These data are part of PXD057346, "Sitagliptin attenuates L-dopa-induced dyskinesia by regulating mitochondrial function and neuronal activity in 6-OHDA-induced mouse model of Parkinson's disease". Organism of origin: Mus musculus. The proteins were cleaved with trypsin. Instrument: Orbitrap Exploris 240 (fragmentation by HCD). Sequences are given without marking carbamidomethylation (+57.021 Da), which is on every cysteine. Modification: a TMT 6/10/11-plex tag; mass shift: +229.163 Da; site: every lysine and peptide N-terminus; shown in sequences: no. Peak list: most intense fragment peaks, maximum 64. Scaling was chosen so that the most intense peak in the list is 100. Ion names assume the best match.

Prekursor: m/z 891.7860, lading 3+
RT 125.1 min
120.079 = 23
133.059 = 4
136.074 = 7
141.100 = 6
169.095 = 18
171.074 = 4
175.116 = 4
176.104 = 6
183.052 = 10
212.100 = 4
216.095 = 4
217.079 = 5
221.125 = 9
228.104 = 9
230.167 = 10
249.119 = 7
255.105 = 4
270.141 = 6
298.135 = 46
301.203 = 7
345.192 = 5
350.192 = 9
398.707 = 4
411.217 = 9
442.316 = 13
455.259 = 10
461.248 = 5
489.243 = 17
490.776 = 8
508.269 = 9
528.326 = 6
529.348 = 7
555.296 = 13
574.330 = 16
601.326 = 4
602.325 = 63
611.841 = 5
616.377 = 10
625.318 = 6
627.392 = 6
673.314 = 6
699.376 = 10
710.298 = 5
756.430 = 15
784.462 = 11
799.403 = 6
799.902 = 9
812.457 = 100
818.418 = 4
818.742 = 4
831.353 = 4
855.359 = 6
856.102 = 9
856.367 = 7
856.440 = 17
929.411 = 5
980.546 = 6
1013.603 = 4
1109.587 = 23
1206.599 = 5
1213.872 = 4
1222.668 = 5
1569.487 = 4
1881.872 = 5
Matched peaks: 133.06 is y1+ +N, 345.19 is b1+ +D, 489.24 is b3+ +GS, 602.33 is b4+ +I, 699.38 is b5+ +P, 812.46 is b6+ +L, 980.55 is b8+ +PA, 1109.59 is b9+ +E, 1222.67 is b10+ +I, 216.10 is y2-H2O+, 217.08 is y2-NH3+, 461.25 is a3+, 574.33 is a4+, 784.46 is a6+, 298.14 is internal PAE, 411.22 is internal LPAE, 508.27 is internal PLPAE, 120.08 is imm. F, 230.17 is cleaved tag
Peptide call: DGSIPLPAEILAGGCAGGSQVIFTN - highly likely, 90%
Molecular formula: C114[13C]4H190N29[15N]O38S; Monoisotopic mass: 2672.3683 Da; Precursor error: -12.0 ppm; Backbone bonds with an ion: 9 of 24; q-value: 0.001; Organism: Mus musculus; Specificity: one end was not made by the enzyme; Order not shown by the fragments: G2-S3, P7-A8, L11-T24